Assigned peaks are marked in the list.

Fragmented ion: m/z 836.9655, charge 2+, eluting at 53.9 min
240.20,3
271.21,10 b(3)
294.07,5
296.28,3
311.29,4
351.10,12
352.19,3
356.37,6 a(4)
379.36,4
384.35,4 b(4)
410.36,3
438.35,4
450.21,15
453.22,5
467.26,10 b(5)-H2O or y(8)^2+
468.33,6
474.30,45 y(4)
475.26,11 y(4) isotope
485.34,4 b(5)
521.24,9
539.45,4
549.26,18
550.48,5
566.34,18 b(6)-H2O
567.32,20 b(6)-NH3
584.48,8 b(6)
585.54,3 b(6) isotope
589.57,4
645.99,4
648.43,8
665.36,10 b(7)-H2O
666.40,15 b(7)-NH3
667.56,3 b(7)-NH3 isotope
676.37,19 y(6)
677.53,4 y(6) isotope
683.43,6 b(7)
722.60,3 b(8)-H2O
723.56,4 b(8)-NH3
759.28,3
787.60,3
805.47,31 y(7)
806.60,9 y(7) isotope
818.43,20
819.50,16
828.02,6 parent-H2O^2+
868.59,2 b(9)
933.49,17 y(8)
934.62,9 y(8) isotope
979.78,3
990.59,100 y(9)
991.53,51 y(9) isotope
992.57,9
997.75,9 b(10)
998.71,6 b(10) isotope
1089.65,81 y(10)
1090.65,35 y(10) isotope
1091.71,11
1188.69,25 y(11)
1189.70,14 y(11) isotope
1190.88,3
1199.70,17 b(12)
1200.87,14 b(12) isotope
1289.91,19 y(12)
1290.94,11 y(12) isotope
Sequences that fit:
* VGNLTVVGKESDSVLR (confident, 99%)
Chemical formula: C71H125N21O25; Calculated mass: 1671.9155 Da; Backbone bonds with an ion: 9 of 15; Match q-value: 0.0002; Observed mass: 1671.916 Da; Stretches of unproven order: V1-N3, S11-D12, S13-R16

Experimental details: Digestion: trypsin. The fragment scans are low resolution (about ±0.5 m/z).